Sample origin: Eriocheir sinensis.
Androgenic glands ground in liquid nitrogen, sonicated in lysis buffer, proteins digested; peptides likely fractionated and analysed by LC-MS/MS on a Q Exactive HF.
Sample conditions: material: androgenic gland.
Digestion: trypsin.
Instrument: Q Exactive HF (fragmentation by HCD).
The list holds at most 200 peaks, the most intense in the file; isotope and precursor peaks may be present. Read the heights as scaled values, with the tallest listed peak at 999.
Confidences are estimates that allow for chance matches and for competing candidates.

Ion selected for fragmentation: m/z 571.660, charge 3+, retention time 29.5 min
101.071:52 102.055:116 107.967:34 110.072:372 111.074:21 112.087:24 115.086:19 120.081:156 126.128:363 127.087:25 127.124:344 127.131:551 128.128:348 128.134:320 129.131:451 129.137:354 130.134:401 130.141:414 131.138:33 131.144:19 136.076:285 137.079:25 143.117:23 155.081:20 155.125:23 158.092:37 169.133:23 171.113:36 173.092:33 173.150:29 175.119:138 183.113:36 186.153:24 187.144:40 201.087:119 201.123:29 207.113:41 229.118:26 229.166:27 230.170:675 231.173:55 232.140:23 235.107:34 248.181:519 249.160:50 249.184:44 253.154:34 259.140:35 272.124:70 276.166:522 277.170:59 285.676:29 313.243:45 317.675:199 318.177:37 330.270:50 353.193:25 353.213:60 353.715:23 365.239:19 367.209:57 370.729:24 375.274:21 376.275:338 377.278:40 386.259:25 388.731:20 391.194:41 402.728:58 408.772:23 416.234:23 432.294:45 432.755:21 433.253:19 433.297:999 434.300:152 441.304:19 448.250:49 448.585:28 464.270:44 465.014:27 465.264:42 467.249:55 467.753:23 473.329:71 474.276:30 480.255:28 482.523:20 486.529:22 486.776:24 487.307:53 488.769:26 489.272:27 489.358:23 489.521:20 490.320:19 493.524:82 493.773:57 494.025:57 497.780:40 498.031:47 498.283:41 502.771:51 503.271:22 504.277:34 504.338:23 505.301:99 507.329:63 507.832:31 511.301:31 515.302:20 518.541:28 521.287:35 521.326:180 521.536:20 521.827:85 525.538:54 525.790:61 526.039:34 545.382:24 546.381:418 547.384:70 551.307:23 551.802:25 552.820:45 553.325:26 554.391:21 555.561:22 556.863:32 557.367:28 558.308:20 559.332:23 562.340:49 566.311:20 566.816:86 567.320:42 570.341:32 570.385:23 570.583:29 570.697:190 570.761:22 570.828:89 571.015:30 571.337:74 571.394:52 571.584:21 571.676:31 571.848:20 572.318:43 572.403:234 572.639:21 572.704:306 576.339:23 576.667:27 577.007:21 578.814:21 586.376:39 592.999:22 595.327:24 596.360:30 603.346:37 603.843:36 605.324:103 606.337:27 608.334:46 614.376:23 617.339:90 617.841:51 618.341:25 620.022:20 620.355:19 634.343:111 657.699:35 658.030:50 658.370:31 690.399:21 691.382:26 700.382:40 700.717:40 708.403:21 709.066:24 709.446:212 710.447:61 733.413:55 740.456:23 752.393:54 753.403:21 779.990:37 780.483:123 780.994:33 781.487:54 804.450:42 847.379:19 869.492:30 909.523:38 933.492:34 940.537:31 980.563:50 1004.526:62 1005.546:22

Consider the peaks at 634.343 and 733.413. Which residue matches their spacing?
The separation is 99.070, consistent with valine (V) at residue mass 99.068.

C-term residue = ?
K, that is, lysine.

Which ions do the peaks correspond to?
376.28 y1+; 433.30 y2+; 546.38 y3+; 709.45 y4+; 780.48 y5+; 909.52 y6+; 980.56 y7+; 505.30 b2+; 253.15 b2++; 634.34 b3+; 317.68 b3++; 733.41 b4+; 367.21 b4++; 804.45 b5+; 402.73 b5++; 933.49 b6+; 467.25 b6++; 1004.53 b7+; 502.77 b7++; 441.30 b2-CH4SO+; 570.34 b3-CH4SO+; 869.49 b6-CH4SO+; 272.12 int. AEA; 586.38 int. K(tmt)EV; 102.06 immonium E; 136.08 immonium Y; 230.17 intact tag; 126.13 reporter; 127.12 reporter; 127.13 reporter; 128.13 reporter; 128.13 reporter; 129.13 reporter; 129.14 reporter; 130.13 reporter; 130.14 reporter; 131.14 reporter; 131.14 reporter; 137.08 immonium Y M+1; 231.17 intact tag M+1; 318.18 b3++ M+1; 377.28 y1+ M+1; 434.30 y2+ M+1; 467.75 b6++ M+1; 503.27 b7++ M+1; 547.38 y3+ M+1; 710.45 y4+ M+1; 781.49 y5+ M+1

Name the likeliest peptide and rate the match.
M(ox)K(tmt)EVAEAYLGK(tmt)
Estimated confidence: 99%
Alternatives: n/a

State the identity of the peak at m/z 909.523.
The peak at m/z 909.523 comes from y6+, that is, the last 6 residues (EAYLGK), charge 1+.

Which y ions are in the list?
y1, y2, y3, y4, y5, y6 and y7.

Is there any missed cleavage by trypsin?
Yes: after K2 (1 in all).

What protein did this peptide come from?
Heat shock protein 70 cognate 3 (HSC70-3, A0A158SHM1), residues 152 to 162 (not unique: other genes encoding it, 1).